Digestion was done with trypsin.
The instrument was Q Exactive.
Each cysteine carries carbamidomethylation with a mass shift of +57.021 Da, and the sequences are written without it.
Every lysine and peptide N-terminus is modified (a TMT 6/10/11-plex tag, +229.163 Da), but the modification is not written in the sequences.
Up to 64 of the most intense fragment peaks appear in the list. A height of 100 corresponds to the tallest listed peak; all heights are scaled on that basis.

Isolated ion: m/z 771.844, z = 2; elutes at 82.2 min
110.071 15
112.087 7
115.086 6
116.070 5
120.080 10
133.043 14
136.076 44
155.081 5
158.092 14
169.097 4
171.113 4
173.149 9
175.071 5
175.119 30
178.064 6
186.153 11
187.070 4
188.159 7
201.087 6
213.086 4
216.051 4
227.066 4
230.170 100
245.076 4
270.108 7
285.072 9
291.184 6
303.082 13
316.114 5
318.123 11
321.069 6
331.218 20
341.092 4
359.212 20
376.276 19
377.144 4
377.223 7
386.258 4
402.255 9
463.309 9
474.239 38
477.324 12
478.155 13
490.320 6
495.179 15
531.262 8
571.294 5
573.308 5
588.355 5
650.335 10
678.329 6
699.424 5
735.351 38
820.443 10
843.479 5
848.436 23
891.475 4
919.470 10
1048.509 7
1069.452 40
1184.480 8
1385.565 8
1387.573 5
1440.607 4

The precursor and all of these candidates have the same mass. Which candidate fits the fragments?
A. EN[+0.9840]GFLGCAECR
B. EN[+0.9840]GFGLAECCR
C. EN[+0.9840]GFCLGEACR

Option: B; peptide: EN[+0.9840]GFGLAECCR. Matching b and y ions: 8 for A, 12 for B and 7 for C.

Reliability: near certain
Identified fragments: [(175.119, "y1"), (495.179, "y3"), (1069.452, "y9"), (1184.480, "y10"), (359.212, "b1"), (474.239, "b2"), (531.262, "b3"), (678.329, "b4"), (735.351, "b5"), (848.436, "b6"), (919.470, "b7"), (1048.509, "b8"), (158.092, "y1-NH3"), (318.123, "y2-NH3"), (478.155, "y3-NH3"), (331.218, "a1"), (650.335, "a4"), (820.443, "a6"), (891.475, "a7"), (171.113, "internal-GL"), (201.087, "internal-AE"), (321.069, "internal-CC"), (377.144, "internal-N[+0.9840]GFG"), (112.087, "R-NH3 immonium"), (120.080, "F immonium"), (133.043, "C(cam) immonium"), (230.170, "tag ion")]